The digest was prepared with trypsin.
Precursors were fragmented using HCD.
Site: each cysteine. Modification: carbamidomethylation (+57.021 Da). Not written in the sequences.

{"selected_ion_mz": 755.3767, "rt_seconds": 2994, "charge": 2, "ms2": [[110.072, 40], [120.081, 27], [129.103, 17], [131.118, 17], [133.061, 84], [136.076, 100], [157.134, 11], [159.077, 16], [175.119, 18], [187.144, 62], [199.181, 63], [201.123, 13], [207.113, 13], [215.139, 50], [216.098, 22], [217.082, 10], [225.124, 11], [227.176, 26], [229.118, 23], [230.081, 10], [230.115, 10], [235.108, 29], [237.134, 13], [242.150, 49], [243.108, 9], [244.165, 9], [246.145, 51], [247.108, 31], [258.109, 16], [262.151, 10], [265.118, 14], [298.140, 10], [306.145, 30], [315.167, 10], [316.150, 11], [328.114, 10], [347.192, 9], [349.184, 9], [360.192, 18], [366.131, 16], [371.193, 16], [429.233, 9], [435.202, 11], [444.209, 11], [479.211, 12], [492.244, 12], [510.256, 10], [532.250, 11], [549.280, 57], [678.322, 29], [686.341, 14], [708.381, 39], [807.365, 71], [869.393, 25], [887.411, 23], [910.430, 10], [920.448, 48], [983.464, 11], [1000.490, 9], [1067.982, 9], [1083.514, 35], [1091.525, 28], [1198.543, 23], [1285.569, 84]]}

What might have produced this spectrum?
LQESEVNSIYTLN [99%]

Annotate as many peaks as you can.
133.061 → y1
246.145 → y2
347.192 → y3
510.256 → y4
242.150 → b2
371.193 → b3
686.341 → b6
887.411 → b8
1000.490 → b9
229.118 → y2-NH3
492.244 → y4-H2O
225.124 → b2-NH3
869.393 → b8-H2O
983.464 → b9-NH3
298.140 → internal SEV-H2O
315.167 → internal NSI
316.150 → internal SEV
136.076 → immonium Y

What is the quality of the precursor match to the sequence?
Theoretical m/z 755.3752; mass error +2.0 ppm.

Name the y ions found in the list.
y1, y2, y3 and y4.